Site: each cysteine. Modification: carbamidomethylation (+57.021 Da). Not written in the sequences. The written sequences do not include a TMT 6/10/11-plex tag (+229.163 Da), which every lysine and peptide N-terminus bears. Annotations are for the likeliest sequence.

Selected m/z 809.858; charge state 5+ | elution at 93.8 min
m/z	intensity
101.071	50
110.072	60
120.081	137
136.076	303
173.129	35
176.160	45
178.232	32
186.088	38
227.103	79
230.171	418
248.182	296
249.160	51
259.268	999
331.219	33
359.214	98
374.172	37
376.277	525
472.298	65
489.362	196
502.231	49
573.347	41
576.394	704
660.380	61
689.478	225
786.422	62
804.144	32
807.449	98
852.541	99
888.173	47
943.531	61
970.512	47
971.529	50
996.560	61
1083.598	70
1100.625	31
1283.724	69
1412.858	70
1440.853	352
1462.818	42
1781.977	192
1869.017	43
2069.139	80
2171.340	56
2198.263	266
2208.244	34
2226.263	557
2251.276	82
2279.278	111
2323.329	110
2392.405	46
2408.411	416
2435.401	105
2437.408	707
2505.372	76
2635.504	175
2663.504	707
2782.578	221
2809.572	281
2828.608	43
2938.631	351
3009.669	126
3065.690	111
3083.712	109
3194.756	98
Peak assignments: 101.071 immonium Q, 120.081 immonium F, 136.076 immonium Y, 186.088 internal GQ, 227.103 internal PE, 230.171 intact tag, 331.219 a1, 359.214 b1, 374.172 internal PEF, 376.277 y1, 472.298 b2, 489.362 y2, 502.231 internal PEFQ, 573.347 b3, 576.394 y3, 660.380 b4, 689.478 y4, 786.422 internal PEDSK, 807.449 b5, 852.541 y5, 888.173 b17+++, 970.512 b6, 1083.598 b7, 1412.858 a8, 1440.853 b8, 1781.977 b11, 1869.017 b12, 2198.263 a13, 2208.244 b13-H2O, 2226.263 b13, 2323.329 b14, 2809.572 b18, 3065.690 b21
Top hit: EITSFYLKPEDSKPLPEFQAGQYISIK 99%
Mods: only the fixed ones; Elemental formula: C178[13C]16H302N36[15N]4O52; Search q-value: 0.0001; Measured neutral mass: 4044.254 Da; Order not fixed by the main ion series: P9-D11, L15-E17, Q19-G21

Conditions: organism=Bacillus subtilis PY79. Protease used: trypsin. MS/MS acquired on Orbitrap Fusion.